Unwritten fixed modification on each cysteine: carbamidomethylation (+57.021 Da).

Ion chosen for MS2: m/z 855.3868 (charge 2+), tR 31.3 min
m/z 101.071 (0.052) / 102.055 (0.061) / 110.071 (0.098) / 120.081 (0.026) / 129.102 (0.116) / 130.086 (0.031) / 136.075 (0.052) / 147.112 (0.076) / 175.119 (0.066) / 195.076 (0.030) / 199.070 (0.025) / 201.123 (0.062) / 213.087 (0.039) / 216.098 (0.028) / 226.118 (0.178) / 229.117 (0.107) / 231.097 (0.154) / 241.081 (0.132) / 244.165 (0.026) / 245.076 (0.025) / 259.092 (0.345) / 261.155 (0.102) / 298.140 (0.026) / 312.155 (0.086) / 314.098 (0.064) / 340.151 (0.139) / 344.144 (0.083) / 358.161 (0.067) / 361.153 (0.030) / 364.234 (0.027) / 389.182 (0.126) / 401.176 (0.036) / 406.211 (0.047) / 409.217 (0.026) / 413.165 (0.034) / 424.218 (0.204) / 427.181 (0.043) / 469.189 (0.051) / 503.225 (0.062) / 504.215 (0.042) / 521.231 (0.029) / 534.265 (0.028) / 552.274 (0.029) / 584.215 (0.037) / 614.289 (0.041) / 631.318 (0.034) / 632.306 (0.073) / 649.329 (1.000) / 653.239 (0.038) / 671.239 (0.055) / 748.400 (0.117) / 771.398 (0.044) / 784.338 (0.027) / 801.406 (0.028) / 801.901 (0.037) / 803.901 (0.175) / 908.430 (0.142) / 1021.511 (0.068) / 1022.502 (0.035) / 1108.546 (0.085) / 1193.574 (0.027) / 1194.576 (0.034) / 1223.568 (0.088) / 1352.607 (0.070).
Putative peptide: EEVEDSLCVPQYNK - confident, 99%
PTMs: only the fixed ones | Species: Homo sapiens | Stretches of unproven order: none
Peak assignments: 147.112 is y1 | 261.155 is y2 | 424.218 is y3 | 552.274 is y4 | 649.329 is y5 | 748.400 is y6 | 908.430 is y7 | 1021.511 is y8 | 1108.546 is y9 | 1223.568 is y10 | 1352.607 is y11 | 259.092 is b2 | 358.161 is b3 | 129.102 is y1-H2O | 130.086 is y1-NH3 | 406.211 is y3-H2O | 534.265 is y4-H2O | 632.306 is y5-NH3 | 241.081 is b2-H2O | 340.151 is b3-H2O | 469.189 is b4-H2O | 584.215 is b5-H2O | 784.338 is b7-H2O | 102.055 is a1 | 231.097 is a2 | 201.123 is internal SL | 226.118 is internal PQ | 229.117 is internal EV | 245.076 is internal ED | 344.144 is internal VED | 361.153 is internal SLC | 389.182 is internal PQY | 503.225 is internal PQYN | 101.071 is imm Q | 136.075 is imm Y

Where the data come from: Species: Homo sapiens. Peptide fragmentation: HCD.